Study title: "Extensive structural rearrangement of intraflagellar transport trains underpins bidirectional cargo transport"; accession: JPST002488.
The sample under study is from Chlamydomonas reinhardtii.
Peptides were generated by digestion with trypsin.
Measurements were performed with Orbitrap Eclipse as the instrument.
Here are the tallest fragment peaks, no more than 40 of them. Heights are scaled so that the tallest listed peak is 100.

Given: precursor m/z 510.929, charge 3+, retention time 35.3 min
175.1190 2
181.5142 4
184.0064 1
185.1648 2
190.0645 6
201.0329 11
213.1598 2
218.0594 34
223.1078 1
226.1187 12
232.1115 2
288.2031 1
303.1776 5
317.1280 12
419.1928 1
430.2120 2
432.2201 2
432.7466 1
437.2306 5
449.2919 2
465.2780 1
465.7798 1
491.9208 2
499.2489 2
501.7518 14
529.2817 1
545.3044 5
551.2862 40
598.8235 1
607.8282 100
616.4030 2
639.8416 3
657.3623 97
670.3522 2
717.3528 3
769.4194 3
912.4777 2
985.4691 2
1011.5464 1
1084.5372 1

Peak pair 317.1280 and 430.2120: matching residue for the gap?
The interval measures 113.0840 and matches leucine or isoleucine (L/I), residue mass 113.0841.

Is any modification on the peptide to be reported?
Affirmative: carbamidomethylation on C2.

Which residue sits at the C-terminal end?
R, arginine.

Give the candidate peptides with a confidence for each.
GC(+57.02)VLVERGDLEGAR
Assignment confidence: confident

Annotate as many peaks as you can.
175.1190 = y1 +R, 303.1776 = y3 +GA, 432.2201 = y4 +E, 545.3044 = y5 +L, 717.3528 = y7 +GD, 437.2306 = y8++ +R, 501.7518 = y9++ +E, 551.2862 = y10++ +V, 607.8282 = y11++ +L, 657.3623 = y12++ +V, 491.9208 = y13+++ +C(+57.02), 218.0594 = b2 +GC(+57.02), 317.1280 = b3 +V, 430.2120 = b4 +L, 529.2817 = b5 +V, 985.4691 = y9-NH3, 1084.5372 = y10-NH3, 598.8235 = y11-H2O++, 190.0645 = a2, 185.1648 = int. VL-CO, 213.1598 = int. VL